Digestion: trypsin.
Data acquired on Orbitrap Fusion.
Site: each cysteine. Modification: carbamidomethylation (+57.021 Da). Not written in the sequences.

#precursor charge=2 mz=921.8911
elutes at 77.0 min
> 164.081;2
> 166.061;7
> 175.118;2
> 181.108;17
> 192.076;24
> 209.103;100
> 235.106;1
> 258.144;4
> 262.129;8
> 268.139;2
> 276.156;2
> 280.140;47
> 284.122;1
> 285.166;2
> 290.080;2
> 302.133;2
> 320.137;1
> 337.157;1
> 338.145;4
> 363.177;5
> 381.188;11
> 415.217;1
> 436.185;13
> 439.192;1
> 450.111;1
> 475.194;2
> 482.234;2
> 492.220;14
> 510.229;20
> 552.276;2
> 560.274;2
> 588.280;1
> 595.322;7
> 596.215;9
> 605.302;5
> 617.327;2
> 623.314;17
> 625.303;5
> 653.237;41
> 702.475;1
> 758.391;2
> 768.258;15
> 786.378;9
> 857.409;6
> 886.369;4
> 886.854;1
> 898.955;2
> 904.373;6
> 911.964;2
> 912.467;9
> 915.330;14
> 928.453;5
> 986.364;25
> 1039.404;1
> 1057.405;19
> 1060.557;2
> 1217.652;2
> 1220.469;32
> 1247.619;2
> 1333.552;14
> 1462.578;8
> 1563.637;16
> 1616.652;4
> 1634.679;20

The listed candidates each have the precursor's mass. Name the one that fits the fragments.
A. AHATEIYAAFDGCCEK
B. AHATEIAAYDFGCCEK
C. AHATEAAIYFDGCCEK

The peptide is AHATEIYAAFDGCCEK (A).

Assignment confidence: 99%
Marked peaks: y2 at 276.16, y3 at 436.19, y4 at 596.22, y5 at 653.24, y6 at 768.26, y7 at 915.33, y8 at 986.36, y9 at 1057.41, y10 at 1220.47, y11 at 1333.55, y13 at 1563.64, y14 at 1634.68, y15²⁺ at 886.37, b2 at 209.10, b3 at 280.14, b4 at 381.19, b5 at 510.23, b6 at 623.31, b7 at 786.38, b8 at 857.41, b9 at 928.45, y2-H2O at 258.14, y9-H2O at 1039.40, b3-H2O at 262.13, b4-H2O at 363.18, b5-H2O at 492.22, b6-H2O at 605.30, a2 at 181.11, a5 at 482.23, a6 at 595.32, YA internal at 235.11, ATE-H2O internal at 284.12, CE internal at 290.08, ATE internal at 302.13, ATEI internal at 415.22, HATE internal at 439.19, CCE internal at 450.11